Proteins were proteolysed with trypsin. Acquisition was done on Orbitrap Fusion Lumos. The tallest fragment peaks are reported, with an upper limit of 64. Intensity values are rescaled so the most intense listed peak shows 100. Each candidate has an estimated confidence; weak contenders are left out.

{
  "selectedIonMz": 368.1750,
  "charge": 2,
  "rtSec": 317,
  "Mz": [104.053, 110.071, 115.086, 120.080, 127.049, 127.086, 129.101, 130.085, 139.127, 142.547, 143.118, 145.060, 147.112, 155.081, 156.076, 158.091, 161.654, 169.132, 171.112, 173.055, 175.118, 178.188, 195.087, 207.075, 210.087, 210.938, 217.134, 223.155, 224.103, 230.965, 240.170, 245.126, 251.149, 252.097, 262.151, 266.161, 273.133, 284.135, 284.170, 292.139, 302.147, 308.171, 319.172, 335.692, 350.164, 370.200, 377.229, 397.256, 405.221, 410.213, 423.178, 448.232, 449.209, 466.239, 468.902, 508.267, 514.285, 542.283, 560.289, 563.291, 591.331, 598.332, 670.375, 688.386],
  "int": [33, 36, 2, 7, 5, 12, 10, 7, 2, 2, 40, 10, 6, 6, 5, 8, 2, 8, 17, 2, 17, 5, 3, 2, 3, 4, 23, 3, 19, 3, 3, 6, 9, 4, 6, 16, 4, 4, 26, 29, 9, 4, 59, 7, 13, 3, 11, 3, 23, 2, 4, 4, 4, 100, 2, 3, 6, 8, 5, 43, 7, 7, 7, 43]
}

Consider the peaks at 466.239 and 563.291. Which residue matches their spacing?
They sit 97.052 apart, and that matches proline (P) (residue mass 97.053).

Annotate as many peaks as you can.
{"175.118": "y1", "262.151": "y2", "319.172": "y3", "466.239": "y4", "563.291": "y5", "173.055": "b2", "158.091": "y1-NH3", "245.126": "y2-NH3", "302.147": "y3-NH3", "448.232": "y4-H2O", "449.209": "y4-NH3", "252.097": "b3-H2O", "145.060": "a2", "120.080": "Imm-F"}

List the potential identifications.
1) DGPFGSR - fairly high, 95%

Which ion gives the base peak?
The m/z 466.239 peak is y4, meaning the last 4 residues (FGSR), charge 1+.